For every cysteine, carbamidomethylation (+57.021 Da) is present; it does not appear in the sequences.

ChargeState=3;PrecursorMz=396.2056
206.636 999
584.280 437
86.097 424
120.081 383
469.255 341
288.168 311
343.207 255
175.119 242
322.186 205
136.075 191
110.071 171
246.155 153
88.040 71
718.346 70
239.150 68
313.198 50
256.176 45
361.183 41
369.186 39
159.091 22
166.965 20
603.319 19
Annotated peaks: 175.12 y1; 322.19 y2; 469.26 y3; 584.28 y4; 256.18 b2; 343.21 b3; 603.32 b5; 718.35 b6; 239.15 b2-NH3; 120.08 b2-NH3^2+; 88.04 imm D; 136.08 imm Y
Candidates, best first:
1) VRSPYDFFR 0.99
PTMs: none
Chemical formula: C56H79N15O14
Monoisotopic mass: 1185.5931 Da
Precursor error: +1.6 ppm
Matched intensity: 51%
From protein: Glutamate synthase [NADPH] large chain (gltB, Q88CV4)
Residues: 499-507
Measured neutral mass: 1185.595 Da
Order not fixed by the main ion series: V1-R2, P4-Y5

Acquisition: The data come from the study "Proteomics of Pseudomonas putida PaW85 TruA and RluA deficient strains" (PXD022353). Species sampled: Pseudomonas putida KT2440. Sample conditions: strain: PaW85 (KT2440 isogenic); material: whole cells; genotype: rluA deletion; medium: M9 glucose + casamino acids; time: mid-log phase. Protease used: trypsin. The mass spectrometer was LTQ Orbitrap XL.